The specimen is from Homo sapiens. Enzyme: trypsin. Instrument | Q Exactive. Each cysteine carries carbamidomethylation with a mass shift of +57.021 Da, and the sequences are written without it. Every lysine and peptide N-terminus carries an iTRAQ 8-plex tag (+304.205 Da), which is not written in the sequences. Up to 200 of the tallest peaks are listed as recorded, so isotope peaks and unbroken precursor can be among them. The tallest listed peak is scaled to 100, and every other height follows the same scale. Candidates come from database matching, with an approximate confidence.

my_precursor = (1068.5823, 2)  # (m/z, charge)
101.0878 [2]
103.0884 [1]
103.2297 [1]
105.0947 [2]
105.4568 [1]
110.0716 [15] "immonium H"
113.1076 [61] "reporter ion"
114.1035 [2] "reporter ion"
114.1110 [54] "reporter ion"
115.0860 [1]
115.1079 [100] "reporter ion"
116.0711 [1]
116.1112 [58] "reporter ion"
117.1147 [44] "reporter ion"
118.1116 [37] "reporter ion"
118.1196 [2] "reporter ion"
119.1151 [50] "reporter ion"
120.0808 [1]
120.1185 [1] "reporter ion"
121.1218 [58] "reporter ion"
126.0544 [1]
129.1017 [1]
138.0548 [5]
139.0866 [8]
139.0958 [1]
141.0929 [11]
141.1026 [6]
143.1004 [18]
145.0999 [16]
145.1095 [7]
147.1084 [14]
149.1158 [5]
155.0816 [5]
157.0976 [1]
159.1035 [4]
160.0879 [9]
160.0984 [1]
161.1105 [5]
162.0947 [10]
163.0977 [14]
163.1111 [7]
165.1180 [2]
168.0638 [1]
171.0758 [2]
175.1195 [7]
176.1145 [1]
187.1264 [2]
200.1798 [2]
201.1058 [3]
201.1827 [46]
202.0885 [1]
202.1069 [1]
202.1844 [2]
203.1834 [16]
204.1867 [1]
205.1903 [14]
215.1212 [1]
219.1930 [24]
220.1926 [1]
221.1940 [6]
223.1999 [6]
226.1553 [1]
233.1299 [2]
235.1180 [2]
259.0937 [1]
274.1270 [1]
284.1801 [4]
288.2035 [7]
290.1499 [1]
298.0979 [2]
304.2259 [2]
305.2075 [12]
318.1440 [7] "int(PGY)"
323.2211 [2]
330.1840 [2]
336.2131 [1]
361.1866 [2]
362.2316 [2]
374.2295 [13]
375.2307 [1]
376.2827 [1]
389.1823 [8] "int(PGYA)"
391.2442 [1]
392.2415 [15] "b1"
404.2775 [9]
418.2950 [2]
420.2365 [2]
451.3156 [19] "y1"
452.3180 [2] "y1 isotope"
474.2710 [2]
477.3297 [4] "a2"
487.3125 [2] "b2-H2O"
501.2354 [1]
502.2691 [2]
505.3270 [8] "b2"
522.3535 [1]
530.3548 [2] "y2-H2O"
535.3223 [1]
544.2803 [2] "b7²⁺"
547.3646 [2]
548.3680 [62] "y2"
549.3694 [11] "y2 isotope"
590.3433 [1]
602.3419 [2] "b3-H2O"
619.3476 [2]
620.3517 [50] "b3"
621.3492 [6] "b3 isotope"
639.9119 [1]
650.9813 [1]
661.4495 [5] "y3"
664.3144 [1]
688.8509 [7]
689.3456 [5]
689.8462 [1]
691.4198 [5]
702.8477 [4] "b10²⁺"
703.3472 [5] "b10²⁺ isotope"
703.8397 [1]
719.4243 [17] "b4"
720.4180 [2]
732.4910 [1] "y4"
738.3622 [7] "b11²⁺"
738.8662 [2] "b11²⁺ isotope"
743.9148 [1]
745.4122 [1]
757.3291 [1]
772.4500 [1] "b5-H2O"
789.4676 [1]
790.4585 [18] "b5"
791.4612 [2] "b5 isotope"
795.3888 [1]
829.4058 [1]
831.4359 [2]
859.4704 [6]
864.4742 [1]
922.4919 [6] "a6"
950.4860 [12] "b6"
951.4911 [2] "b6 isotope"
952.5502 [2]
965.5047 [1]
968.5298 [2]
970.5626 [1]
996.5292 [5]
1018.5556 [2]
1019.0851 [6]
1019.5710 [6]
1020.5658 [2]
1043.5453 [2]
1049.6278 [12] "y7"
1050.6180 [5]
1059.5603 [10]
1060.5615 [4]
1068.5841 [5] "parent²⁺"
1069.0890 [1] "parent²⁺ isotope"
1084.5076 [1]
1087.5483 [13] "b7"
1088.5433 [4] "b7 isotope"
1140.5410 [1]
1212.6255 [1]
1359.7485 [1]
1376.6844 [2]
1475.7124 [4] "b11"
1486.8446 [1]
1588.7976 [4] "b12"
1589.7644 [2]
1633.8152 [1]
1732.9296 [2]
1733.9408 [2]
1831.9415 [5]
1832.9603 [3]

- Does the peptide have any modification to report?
  None.

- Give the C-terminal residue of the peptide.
  It is lysine (K).

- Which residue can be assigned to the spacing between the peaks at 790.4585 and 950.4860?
  Between the peaks lies a gap of 160.0275, matching cysteine (C) with carbamidomethylation, for which the residue mass is 160.0306.

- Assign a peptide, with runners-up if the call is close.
  #1 SIDVACHPGYALPK [99%]

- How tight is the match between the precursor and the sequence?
  The theoretical m/z is 1068.5902, which gives an error of -7.4 ppm.

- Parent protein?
  Complement factor H (CFH, P08603), residues 411 to 424.